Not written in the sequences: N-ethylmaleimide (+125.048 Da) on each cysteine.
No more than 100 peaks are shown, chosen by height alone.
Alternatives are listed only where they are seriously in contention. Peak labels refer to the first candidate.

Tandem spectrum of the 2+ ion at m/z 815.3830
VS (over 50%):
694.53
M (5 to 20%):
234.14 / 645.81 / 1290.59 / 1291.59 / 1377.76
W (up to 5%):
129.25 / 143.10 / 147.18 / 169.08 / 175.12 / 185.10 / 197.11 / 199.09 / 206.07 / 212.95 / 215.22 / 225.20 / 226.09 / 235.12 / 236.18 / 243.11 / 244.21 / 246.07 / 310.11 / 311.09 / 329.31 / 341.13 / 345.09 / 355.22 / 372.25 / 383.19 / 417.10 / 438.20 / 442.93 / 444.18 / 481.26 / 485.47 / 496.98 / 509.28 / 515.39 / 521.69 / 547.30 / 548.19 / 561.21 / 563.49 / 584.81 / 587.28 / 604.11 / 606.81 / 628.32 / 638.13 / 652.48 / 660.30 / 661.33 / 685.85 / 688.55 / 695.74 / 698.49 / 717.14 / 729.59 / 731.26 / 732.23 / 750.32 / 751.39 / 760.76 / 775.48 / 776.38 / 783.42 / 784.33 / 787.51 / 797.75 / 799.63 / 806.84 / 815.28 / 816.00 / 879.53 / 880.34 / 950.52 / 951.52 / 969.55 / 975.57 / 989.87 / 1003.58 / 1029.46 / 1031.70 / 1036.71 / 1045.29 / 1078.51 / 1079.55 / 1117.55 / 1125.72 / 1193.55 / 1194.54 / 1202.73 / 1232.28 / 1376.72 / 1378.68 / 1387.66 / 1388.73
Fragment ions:
175.12 → y1
750.32 → y5
879.53 → y6
950.52 → y7
1078.51 → y8
1193.55 → y9
1290.59 → y10
645.81 → y10++
1387.66 → y11
694.53 → y11++
243.11 → b2
215.22 → a2
951.52 → y7 isotope
1079.55 → y8 isotope
1194.54 → y9 isotope
1291.59 → y10 isotope
1388.73 → y11 isotope
Top hit: ELPPDQAEYCIAR
How sure: 99%
Mods: only the fixed ones | Calculated monoisotopic mass: 1628.7505 Da | Mass error: +0.6 ppm | Matched intensity: 57% | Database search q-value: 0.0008 | Observed mass: 1628.751 Da | Order taken from the database: E1-L2, Y9-A12

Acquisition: Organisms in this study: Homo sapiens and Mus musculus. In situ TCA precipitation, lysis with NEM thiol blocking, acetone re-precipitation, in-gel trypsin digestion; C18 nanoLC 130-min gradient, Orbitrap Fusion Lumos with FAIMS (-40/-55/-70 V), DDA with HCD and ion-trap MS2. The protease used was trypsin. Acquired on Orbitrap Fusion Lumos with HCD. Fragments were measured at unit resolution, so match them within 0.5 m/z.